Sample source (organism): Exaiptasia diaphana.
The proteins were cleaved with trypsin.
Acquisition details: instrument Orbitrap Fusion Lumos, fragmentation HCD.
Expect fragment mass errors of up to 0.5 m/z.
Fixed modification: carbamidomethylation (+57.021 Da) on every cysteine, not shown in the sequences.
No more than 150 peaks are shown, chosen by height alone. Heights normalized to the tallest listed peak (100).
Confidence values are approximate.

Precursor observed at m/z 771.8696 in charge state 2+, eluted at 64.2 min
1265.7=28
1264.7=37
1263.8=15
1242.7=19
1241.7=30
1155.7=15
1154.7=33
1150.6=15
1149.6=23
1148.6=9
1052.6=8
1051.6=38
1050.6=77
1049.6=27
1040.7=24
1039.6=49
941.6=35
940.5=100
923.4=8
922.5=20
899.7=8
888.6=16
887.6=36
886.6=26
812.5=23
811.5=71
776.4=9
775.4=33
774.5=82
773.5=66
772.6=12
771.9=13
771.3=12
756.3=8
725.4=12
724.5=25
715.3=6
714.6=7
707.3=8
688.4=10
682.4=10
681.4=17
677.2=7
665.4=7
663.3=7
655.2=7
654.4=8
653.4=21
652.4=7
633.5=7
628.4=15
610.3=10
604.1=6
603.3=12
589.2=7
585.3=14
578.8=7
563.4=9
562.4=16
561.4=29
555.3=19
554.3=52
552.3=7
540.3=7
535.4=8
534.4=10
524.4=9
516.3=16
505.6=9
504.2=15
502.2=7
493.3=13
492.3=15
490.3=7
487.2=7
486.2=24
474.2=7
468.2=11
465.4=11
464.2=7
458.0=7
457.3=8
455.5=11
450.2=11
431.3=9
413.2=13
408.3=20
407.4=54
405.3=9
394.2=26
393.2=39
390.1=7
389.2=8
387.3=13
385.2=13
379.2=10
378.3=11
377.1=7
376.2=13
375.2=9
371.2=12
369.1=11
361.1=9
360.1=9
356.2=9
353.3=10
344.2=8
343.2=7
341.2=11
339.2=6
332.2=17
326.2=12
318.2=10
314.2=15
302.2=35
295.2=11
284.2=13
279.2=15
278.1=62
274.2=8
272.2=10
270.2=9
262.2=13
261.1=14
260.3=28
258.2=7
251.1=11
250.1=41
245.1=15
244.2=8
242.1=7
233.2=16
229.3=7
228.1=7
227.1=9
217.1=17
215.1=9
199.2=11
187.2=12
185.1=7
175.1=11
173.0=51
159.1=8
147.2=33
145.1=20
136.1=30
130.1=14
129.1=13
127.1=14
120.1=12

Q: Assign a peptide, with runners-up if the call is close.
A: GDESDVESAVFFLK
Posterior probability: 99%
Runners-up: -

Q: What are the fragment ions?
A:
m/z 147.2: y1 +K
m/z 260.3: y2 +L
m/z 407.4: y3 +F
m/z 554.3: y4 +F
m/z 653.4: y5 +V
m/z 724.5: y6 +A
m/z 811.5: y7 +S
m/z 940.5: y8 +E
m/z 1039.6: y9 +V
m/z 1154.7: y10 +D
m/z 1241.7: y11 +S
m/z 173.0: b2 +GD
m/z 302.2: b3 +E
m/z 389.2: b4 +S
m/z 504.2: b5 +D
m/z 603.3: b6 +V
m/z 129.1: y1-18
m/z 242.1: y2-18
m/z 922.5: y8-18
m/z 284.2: b3-18
m/z 371.2: b4-18
m/z 486.2: b5-18
m/z 585.3: b6-18
m/z 715.3: b7-17
m/z 145.1: a2
m/z 274.2: a3
m/z 361.1: a4
m/z 120.1: Imm-F
m/z 408.3: y3 13C
m/z 555.3: y4 13C
m/z 654.4: y5 13C
m/z 725.4: y6 13C
m/z 812.5: y7 13C
m/z 923.4: y8-18 13C
m/z 941.6: y8 13C
m/z 1040.7: y9 13C
m/z 1155.7: y10 13C
m/z 1242.7: y11 13C

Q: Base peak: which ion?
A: The signal at m/z 940.5 corresponds to y8, namely the last 8 residues (ESAVFFLK), charge 1+.

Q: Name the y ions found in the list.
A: y1, y2, y3, y4, y5, y6, y7, y8, y9, y10 and y11.